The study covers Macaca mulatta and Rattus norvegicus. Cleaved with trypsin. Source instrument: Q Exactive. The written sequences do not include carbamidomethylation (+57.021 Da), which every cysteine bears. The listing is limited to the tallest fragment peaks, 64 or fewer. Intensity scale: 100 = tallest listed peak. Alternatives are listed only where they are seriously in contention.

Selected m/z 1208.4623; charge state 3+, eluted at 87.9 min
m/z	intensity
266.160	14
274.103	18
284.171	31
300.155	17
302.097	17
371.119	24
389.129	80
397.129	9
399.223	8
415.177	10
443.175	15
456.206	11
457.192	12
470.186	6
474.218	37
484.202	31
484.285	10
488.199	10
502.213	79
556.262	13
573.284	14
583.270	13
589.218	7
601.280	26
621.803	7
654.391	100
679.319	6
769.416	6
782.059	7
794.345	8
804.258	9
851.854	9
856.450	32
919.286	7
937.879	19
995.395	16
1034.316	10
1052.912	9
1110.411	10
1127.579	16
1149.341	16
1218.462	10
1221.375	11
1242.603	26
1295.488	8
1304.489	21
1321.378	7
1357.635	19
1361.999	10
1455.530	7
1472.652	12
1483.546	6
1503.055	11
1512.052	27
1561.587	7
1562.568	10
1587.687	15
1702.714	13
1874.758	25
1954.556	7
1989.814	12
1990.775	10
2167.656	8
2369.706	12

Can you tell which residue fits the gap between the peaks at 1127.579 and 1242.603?
The interval measures 115.024 and matches aspartate (D), residue mass 115.027.

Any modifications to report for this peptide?
No, there is none to report.

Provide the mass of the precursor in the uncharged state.
First m/z − 1.00728, then × 3: 3622.365 Da.

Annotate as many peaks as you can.
mz,ion
284.171,y_2
484.285,y_4
654.391,y_6
769.416,y_7
856.450,y_8
1127.579,y_10
1242.603,y_11
621.803,y_11^2+
1357.635,y_12
679.319,y_12^2+
1472.652,y_13
1587.687,y_14
794.345,y_14^2+
1702.714,y_15
851.854,y_15^2+
1874.758,y_17
937.879,y_17^2+
995.395,y_18^2+
1052.912,y_19^2+
1110.411,y_20^2+
1218.462,y_22^2+
1304.489,y_24^2+
1361.999,y_25^2+
1483.546,y_28^2+
1512.052,y_29^2+
1561.587,y_30^2+
274.103,b_3
389.129,b_4
502.213,b_5
601.280,b_6
266.160,y_2-H2O
1295.488,y_24-H2O^2+
1503.055,y_29-H2O^2+
371.119,b_4-H2O
484.202,b_5-H2O
583.270,b_6-H2O
474.218,a_5
573.284,a_6
300.155,ADL internal
302.097,DAD internal
399.223,ADLV internal

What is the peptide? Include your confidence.
SDADLVGGGEDGDTDDDDGDDDDDDRDSDGLSIHK
Match confidence: confident, 99%

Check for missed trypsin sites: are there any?
n = 1; after R26.